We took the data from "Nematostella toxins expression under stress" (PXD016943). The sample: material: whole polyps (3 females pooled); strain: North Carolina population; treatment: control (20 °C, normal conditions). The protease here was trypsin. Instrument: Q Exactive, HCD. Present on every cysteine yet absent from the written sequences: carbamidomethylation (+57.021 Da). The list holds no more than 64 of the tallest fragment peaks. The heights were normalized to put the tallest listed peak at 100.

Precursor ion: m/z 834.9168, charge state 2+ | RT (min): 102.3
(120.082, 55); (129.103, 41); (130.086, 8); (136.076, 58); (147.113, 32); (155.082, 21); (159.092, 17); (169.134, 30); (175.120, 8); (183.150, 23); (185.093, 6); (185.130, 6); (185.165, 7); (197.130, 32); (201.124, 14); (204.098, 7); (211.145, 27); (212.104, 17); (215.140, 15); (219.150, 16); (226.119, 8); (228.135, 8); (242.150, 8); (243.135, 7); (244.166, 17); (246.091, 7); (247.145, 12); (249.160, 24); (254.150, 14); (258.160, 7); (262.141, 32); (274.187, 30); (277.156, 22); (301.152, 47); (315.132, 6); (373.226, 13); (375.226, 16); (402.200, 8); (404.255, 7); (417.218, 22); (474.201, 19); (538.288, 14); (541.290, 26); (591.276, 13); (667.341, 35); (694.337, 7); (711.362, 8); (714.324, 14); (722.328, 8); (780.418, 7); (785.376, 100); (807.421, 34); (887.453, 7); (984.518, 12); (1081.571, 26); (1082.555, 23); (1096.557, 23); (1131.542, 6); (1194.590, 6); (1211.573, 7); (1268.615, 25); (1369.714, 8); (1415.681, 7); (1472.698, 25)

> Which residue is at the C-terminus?
K (lysine).

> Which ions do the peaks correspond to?
147.11 y1, 262.14 y2, 375.23 y3, 538.29 y4, 667.34 y5, 780.42 y6, 1096.56 y9, 1211.57 y10, 1268.62 y11, 1415.68 y12, 1472.70 y13, 785.38 y14(2+), 197.13 b2, 254.15 b3, 1131.54 b11, 129.10 y1-H2O, 130.09 y1-NH3, 169.13 a2, 155.08 int(PG), 215.14 int(TI), 243.14 int(IE), 249.16 int(YL-CO), 277.16 int(YL), 474.20 int(PGFGD), 120.08 Imm-F, 136.08 Imm-Y

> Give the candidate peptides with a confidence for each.
VPGFGDTNTIEYLDK
How sure: 99%

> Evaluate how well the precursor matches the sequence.
m/z (calc) = 834.9094; error = +8.9 ppm.

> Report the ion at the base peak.
That's y14(2+) at m/z 785.376, in other words the last 14 residues (PGFGDTNTIEYLDK), charge 2+.